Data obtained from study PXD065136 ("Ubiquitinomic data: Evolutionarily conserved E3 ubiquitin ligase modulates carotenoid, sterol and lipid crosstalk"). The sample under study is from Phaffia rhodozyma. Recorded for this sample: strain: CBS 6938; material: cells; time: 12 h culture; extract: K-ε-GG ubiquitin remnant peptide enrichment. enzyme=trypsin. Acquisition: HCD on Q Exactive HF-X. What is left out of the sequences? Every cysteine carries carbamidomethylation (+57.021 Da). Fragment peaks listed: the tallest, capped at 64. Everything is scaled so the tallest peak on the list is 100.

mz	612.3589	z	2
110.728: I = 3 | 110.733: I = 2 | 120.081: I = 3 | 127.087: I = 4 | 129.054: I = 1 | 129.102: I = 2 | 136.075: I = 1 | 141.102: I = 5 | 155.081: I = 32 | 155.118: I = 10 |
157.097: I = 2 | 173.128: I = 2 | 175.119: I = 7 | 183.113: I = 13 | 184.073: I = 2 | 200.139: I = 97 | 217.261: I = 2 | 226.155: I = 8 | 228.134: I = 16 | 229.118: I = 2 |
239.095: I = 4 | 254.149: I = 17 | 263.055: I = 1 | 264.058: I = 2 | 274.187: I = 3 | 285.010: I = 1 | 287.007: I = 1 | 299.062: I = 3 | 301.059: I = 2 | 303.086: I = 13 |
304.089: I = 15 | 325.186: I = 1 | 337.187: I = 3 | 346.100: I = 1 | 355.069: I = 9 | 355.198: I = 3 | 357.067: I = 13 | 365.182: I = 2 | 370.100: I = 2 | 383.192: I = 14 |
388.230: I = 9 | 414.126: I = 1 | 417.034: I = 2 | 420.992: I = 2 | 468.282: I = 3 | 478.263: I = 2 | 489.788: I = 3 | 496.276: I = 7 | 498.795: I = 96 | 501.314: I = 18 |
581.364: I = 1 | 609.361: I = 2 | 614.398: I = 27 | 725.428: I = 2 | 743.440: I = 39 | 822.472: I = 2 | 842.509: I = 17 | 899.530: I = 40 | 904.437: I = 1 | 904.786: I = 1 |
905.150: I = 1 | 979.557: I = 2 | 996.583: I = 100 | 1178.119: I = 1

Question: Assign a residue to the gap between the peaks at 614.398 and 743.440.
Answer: The gap equals 129.042 and corresponds to glutamate (E), which has a residue mass of 129.043.

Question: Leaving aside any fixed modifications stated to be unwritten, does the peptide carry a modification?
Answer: No.

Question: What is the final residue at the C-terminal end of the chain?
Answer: R, arginine.

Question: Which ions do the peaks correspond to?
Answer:
| m/z | ion |
|---|---|
| 175.119 | y(1) |
| 274.187 | y(2) |
| 388.230 | y(3) |
| 501.314 | y(4) |
| 614.398 | y(5) |
| 743.440 | y(6) |
| 842.509 | y(7) |
| 899.530 | y(8) |
| 996.583 | y(9) |
| 498.795 | y(9)++ |
| 228.134 | b(2) |
| 325.186 | b(3) |
| 725.428 | y(6)-H2O |
| 979.557 | y(9)-NH3 |
| 489.788 | y(9)-H2O++ |
| 365.182 | b(4)-NH3 |
| 200.139 | a(2) |
| 127.087 | int(PG-CO) |
| 129.102 | int(GV-CO) |
| 155.081 | int(PG) |
| 157.097 | int(GV) |
| 229.118 | int(VE) |
| 254.149 | int(PGV) |
| 383.192 | int(PGVE) |
| 496.276 | int(PGVEL) |
| 609.361 | int(PGVELI) |

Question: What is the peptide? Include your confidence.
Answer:
1. NIPGVELINVR: high

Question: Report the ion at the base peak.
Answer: That peak, m/z 996.583, is y(9): the last 9 residues (PGVELINVR), charge 1+.

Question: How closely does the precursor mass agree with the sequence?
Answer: Using the theoretical m/z of 612.3590, one obtains an error of -0.1 ppm.

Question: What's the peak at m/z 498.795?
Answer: The peak at m/z 498.795 belongs to y(9)++, i.e. the last 9 residues (PGVELINVR), charge 2+.

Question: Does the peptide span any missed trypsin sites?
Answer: Missed cleavages: none.